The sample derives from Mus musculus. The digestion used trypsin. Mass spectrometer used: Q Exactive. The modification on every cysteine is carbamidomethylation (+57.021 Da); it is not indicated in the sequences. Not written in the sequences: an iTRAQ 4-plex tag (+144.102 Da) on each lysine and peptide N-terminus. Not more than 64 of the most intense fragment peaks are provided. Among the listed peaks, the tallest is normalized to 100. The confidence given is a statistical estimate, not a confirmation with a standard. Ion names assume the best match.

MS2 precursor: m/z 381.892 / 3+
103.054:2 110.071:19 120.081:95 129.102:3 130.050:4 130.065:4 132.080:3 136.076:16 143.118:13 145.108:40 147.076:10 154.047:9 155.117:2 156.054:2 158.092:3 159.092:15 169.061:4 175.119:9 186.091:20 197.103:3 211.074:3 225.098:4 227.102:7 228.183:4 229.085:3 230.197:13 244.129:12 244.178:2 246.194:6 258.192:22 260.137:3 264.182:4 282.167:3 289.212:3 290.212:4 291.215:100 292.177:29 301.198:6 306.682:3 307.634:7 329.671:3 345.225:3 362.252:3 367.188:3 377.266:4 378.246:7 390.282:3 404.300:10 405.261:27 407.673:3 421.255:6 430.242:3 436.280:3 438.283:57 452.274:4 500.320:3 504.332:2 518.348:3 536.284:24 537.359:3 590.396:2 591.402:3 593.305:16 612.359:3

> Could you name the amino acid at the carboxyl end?
Lysine, written K.

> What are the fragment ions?
y1 = 291.215 | y2 = 438.283 | b1 = 258.192 | b2 = 421.255 | b3 = 536.284 | b4 = 593.305 | a1 = 230.197 | imm. F = 120.081 | imm. Y = 136.076 | intact tag = 145.108

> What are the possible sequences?
* LYDGLFK (prob. 0.98)

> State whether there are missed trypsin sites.
None present.

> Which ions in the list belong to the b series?
b1, b2, b3 and b4.